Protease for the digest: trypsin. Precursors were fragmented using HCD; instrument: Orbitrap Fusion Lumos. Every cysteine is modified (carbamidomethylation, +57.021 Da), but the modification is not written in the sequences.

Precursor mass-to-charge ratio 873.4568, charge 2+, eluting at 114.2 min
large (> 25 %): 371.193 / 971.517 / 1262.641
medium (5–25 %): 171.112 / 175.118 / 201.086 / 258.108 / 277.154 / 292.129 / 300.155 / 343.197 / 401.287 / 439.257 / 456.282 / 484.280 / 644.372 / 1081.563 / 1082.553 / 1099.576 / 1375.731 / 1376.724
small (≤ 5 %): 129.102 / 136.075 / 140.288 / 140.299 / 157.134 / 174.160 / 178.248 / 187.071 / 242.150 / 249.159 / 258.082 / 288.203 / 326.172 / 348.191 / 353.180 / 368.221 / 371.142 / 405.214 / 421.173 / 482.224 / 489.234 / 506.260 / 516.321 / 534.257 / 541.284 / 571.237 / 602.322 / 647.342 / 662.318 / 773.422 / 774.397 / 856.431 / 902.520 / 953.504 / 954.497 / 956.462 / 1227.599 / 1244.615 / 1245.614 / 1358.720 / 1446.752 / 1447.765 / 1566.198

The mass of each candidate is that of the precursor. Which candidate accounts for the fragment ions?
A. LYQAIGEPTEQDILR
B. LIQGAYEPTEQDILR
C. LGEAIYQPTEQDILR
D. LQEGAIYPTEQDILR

The answer is C, LGEAIYQPTEQDILR. Counting the matched b and y ions gives 9 for A, 7 for B, 16 for C and 10 for D.

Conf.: 99%
Peak identities: 136.075 immonium Y, 171.112 b2, 175.118 y1, 187.071 int. GE, 201.086 int. EA, 249.159 int. IY-CO, 258.108 int. EQ, 277.154 int. IY, 288.203 y2, 292.129 int. YQ, 300.155 b3, 343.197 a4, 348.191 int. AIY, 353.180 b4-H2O, 371.193 b4, 401.287 y3, 405.214 int. IYQ, 456.282 a5, 484.280 b5, 516.321 y4, 541.284 y9-H2O 2+, 571.237 int. PTEQD, 644.372 y5, 647.342 b6, 773.422 y6, 953.504 y8-H2O, 954.497 y8-NH3, 956.462 b9-NH3, 971.517 y8, 1081.563 y9-H2O, 1082.553 y9-NH3, 1099.576 y9, 1244.615 y10-H2O, 1245.614 y10-NH3, 1262.641 y10, 1375.731 y11, 1376.724 y11 13C, 1446.752 y12, 1447.765 y12 13C